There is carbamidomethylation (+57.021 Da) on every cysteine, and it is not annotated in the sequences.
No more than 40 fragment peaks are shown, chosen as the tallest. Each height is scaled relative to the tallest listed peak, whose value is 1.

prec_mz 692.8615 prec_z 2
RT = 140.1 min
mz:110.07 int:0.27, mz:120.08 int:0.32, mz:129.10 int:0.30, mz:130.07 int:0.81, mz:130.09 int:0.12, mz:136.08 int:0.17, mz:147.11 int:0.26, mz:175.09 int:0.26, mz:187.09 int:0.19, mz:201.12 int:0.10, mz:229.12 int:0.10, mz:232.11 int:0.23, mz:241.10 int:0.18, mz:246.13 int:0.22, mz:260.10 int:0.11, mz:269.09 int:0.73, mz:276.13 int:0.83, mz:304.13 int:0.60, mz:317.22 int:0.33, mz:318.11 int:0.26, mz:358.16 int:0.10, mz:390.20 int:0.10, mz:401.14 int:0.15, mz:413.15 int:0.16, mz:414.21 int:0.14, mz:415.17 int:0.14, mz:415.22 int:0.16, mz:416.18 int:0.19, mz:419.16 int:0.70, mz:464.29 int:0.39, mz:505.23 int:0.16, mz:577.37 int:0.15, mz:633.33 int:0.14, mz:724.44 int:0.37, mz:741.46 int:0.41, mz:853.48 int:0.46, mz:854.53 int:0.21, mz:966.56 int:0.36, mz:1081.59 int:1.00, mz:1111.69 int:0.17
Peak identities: immonium F (120.08) | y1-H2O (129.10) | y1-NH3 (130.09) | y1 (147.11) | int(DL-CO) (201.12) | int(DL) (229.12) | a2 (276.13) | b2 (304.13) | y3 (317.22) | int(W[+15.9949]D) (318.11) | int(DLE) (358.16) | int(LEF) (390.20) | b3-H2O (401.14) | b3 (419.16) | y4 (464.29) | int(DLEF) (505.23) | y5 (577.37) | y10-H2O^2 (633.33) | y6 (724.44) | y7 (853.48) | y8 (966.56) | y9 (1081.59)
Leading candidate: TW[+15.9949]DLEFLFGIK
Est. probability: 0.75

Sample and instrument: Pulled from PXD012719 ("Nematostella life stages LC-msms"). Origin (species): Nematostella vectensis. The enzyme used for digestion was trypsin. Which instrument and fragmentation? Q Exactive and HCD.